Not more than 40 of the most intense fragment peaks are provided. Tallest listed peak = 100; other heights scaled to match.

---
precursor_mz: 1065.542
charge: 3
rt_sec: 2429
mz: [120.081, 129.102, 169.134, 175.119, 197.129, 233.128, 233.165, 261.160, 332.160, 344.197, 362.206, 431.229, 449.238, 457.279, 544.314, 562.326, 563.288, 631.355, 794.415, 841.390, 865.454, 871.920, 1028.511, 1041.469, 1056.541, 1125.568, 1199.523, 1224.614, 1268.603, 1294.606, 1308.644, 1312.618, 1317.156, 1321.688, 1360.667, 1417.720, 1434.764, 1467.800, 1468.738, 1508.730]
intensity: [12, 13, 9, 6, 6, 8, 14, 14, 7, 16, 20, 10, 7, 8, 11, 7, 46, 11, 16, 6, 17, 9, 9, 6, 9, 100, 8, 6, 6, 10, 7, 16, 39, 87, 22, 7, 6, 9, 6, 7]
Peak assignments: y1 +R 175.119; y7 631.355; y8 +Y 794.415; y9 +A 865.454; y10 +Y 1028.511; y11 +P 1125.568; y11++ 563.288; y13 +PV 1321.688; y14 +L 1434.764; y25++ 1317.156; y26++ +S 1360.667; b2 +IF 261.160; b3 +T 362.206; b5 +LS 562.326; y25-NH3++ 1308.644; b3-H2O 344.197; b4-H2O 457.279; b5-H2O 544.314; b16-H2O++ 871.920; a2 233.165; int. PV-CO 169.134; int. PV 197.129; int. PYA 332.160; int. VPYA 431.229; int. FTLS 449.238; imm F 120.081
Sequence: IFTLSPGENEWKEAGTLPVPYAYGASAGIR
Reliability: 0.90
PTMs: none
Share of listed intensity explained: 82%
Bonds covered: 12 of 29
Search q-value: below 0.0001
Observed mass: 3193.604 Da

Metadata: Species of origin: Akkermansia muciniphila ATCC BAA-835. Experimental condition: strain: MucT (ATCC BAA-835); material: cells; medium: basal medium; treatment: vehicle control; time: 21 h. Digestion protease: trypsin. Fragmentation by HCD; spectra measured on Orbitrap Exploris 480.